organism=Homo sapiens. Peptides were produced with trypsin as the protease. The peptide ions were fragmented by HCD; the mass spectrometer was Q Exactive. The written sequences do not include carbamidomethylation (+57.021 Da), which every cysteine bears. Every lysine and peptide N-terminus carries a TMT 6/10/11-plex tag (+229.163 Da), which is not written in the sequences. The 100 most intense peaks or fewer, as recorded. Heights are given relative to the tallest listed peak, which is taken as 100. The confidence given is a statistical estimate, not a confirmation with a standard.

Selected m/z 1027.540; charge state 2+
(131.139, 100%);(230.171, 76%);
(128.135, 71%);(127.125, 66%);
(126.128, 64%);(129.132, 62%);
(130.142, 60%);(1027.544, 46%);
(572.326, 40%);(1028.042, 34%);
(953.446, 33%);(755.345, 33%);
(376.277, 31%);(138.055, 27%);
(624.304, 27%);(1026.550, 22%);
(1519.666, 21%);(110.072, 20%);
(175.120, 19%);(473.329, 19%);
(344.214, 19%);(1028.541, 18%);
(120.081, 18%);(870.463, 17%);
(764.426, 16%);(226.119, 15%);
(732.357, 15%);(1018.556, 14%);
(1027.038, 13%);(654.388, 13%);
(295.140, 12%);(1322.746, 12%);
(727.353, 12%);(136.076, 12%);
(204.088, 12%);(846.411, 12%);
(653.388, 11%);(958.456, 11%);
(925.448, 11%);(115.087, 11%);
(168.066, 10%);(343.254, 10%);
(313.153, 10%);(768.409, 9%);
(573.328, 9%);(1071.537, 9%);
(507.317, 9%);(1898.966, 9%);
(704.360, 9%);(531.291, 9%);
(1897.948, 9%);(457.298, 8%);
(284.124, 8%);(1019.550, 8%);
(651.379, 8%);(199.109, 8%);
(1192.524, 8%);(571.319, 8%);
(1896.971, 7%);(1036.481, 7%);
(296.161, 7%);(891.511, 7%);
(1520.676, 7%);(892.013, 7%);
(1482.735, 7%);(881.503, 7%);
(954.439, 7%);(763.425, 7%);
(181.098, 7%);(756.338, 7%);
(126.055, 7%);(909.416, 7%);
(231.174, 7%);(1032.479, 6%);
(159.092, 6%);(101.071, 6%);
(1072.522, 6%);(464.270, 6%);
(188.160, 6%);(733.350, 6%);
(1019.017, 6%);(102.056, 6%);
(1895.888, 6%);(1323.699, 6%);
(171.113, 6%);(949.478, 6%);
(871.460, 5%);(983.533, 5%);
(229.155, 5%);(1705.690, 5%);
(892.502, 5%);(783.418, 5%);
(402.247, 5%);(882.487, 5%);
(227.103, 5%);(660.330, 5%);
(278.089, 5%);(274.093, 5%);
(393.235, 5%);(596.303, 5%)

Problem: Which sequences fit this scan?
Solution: NLDCPELISEFMK
Certainty: very strong, 99%

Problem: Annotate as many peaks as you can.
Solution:
- E immonium, 102.056
- F immonium, 120.081
- tag reporter, 126.128
- tag reporter, 127.125
- tag reporter, 128.135
- tag reporter, 129.132
- tag reporter, 130.142
- tag reporter, 131.139
- whole tag, 230.171
- whole tag isotope, 231.174
- b1, 344.214
- y1, 376.277
- b2, 457.298
- y2, 507.317
- b3, 572.326
- b3 isotope, 573.328
- y3, 654.388
- a4, 704.360
- b4, 732.357
- y5, 870.463
- y5 isotope, 871.460
- b6, 958.456
- precursor-NH3++, 1019.017
- precursor++, 1027.544
- precursor++ isotope, 1028.042
- precursor++ 2nd isotope, 1028.541
- b7, 1071.537

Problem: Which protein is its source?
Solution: Chromobox protein homolog 5 (CBX5, P45973), residues 56 to 68.

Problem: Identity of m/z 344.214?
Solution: The annotation at m/z 344.214 is b1, which stands for the first residue (N), charge 1+.

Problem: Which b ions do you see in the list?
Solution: b1, b2, b3, b4, b6 and b7.

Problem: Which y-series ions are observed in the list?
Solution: y1, y2, y3 and y5.